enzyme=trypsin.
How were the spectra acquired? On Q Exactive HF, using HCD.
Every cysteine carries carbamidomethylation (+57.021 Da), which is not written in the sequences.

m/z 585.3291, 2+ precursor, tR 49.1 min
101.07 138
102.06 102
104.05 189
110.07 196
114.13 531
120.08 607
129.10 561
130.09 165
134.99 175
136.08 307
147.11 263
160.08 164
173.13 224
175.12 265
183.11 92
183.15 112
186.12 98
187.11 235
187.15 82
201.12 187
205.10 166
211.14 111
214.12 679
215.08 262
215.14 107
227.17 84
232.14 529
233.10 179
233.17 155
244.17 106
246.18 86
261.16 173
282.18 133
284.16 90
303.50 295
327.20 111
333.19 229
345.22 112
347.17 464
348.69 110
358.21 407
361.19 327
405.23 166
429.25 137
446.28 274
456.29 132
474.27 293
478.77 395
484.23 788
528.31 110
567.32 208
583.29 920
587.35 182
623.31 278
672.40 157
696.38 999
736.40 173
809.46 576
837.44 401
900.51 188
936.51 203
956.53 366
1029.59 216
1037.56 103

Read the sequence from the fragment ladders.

The 2+ precursor ion, m/z 585.3291, has neutral mass 1168.644 Da.

Take water plus a proton (19.018) as the start and read the y series from the C-terminus:
y1 175.12: +156.10 = R
y2 232.14: +57.02 = G
y3 347.17: +115.03 = D
y4 484.23: +137.06 = H
y5 583.29: +99.06 = V
y6 696.38: +113.09 = L/I
y7 809.46: +113.08 = L/I
y8 956.53: +147.07 = F
How far from the last y ion to MH+? 213.12 = tentatively G + R, or N + V, order unknown

b series, reading in from the N-terminus, initial value a proton (1.007):
b? 214.12: +213.11 = tentatively G + R, or N + V, order unknown
b? 361.19: +147.07 = F
b? 474.27: +113.08 = L/I
b? 587.35: +113.08 = L/I

That gives [213.11]FLLVHDGR; these steps do not settle the rest. Each L may be isoleucine.

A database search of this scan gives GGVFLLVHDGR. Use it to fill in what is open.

GGV accounts for the 213.11 gap (calc. 213.111).
Whole peptide: calculated 1168.635 Da, measured 1168.644.

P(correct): 99%
Fragment annotation:
immonium H 110.07
immonium F 120.08
y1 175.12
a3 186.12
b3 214.12
internal LL 227.17
y2 232.14
internal FL-CO 233.17
internal FL 261.16
a4 333.19
y3 347.17
y6(2+) 348.69
b4 361.19
y7(2+) 405.23
a5 446.28
b5 474.27
y8(2+) 478.77
y4 484.23
y9(2+) 528.31
y5 583.29
b6 587.35
y6 696.38
y7 809.46
y8 956.53
Likely also present: MTVTIYDVAR, charge 2, m/z 584.81; its peaks: b2 233.10, y3 345.22, y5 623.31, y6 736.40, y7 837.44, y8 936.51